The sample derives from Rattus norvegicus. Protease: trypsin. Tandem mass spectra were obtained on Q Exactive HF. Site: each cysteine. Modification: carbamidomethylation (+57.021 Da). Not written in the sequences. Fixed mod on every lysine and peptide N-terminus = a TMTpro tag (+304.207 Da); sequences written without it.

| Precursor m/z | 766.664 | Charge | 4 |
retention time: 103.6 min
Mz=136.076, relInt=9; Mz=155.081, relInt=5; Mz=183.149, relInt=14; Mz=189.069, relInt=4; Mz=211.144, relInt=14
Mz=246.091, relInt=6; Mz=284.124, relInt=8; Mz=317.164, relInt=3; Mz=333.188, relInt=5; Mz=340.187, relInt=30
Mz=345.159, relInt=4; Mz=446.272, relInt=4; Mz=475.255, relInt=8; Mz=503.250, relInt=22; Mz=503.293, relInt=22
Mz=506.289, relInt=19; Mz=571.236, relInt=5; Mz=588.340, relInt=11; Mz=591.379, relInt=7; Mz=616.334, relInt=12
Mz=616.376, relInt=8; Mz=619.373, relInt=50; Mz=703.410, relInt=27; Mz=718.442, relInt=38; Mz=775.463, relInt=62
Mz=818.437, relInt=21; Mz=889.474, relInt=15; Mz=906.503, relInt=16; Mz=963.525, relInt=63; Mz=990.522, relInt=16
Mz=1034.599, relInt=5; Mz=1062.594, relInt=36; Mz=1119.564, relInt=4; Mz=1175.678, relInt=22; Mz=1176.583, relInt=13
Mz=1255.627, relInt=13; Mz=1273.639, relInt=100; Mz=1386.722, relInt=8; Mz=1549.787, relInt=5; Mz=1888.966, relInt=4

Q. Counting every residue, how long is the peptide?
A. Residues: 27.

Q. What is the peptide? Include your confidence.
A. SNLVGMGVIPLEYLPGETADSLGLTGR
Confidence: 99%

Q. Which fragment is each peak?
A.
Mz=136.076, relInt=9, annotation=imm(Y); Mz=155.081, relInt=5, annotation=internal PG; Mz=183.149, relInt=14, annotation=internal IP-CO; Mz=189.069, relInt=4, annotation=internal GM; Mz=211.144, relInt=14, annotation=internal IP
Mz=246.091, relInt=6, annotation=internal GMG; Mz=284.124, relInt=8, annotation=internal PGE; Mz=317.164, relInt=3, annotation=unassigned; Mz=333.188, relInt=5, annotation=y3; Mz=340.187, relInt=30, annotation=internal PLE
Mz=345.159, relInt=4, annotation=internal VGMG; Mz=446.272, relInt=4, annotation=y4; Mz=475.255, relInt=8, annotation=unassigned; Mz=503.250, relInt=22, annotation=internal PLEY; Mz=503.293, relInt=22, annotation=y5
Mz=506.289, relInt=19, annotation=b2; Mz=571.236, relInt=5, annotation=internal PGETAD; Mz=588.340, relInt=11, annotation=unassigned; Mz=591.379, relInt=7, annotation=a3; Mz=616.334, relInt=12, annotation=internal PLEYL
Mz=616.376, relInt=8, annotation=y6; Mz=619.373, relInt=50, annotation=b3; Mz=703.410, relInt=27, annotation=y7; Mz=718.442, relInt=38, annotation=b4; Mz=775.463, relInt=62, annotation=b5
Mz=818.437, relInt=21, annotation=y8; Mz=889.474, relInt=15, annotation=y9; Mz=906.503, relInt=16, annotation=b6; Mz=963.525, relInt=63, annotation=b7; Mz=990.522, relInt=16, annotation=y10
Mz=1034.599, relInt=5, annotation=a8; Mz=1062.594, relInt=36, annotation=b8; Mz=1119.564, relInt=4, annotation=y11; Mz=1175.678, relInt=22, annotation=b9; Mz=1176.583, relInt=13, annotation=y12
Mz=1255.627, relInt=13, annotation=y13-H2O; Mz=1273.639, relInt=100, annotation=y13; Mz=1386.722, relInt=8, annotation=y14; Mz=1549.787, relInt=5, annotation=y15; Mz=1888.966, relInt=4, annotation=y18

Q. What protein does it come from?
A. Cytoplasmic aconitate hydratase (Aco1, Q63270), residues 806 to 832.

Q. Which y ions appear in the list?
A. y3, y4, y5, y6, y7, y8, y9, y10, y11, y12, y13, y14, y15 and y18.

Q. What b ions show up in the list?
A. b2, b3, b4, b5, b6, b7, b8 and b9.

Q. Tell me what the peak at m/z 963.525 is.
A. That peak, m/z 963.525, is b7: the first 7 residues (SNLVGMG), charge 1+.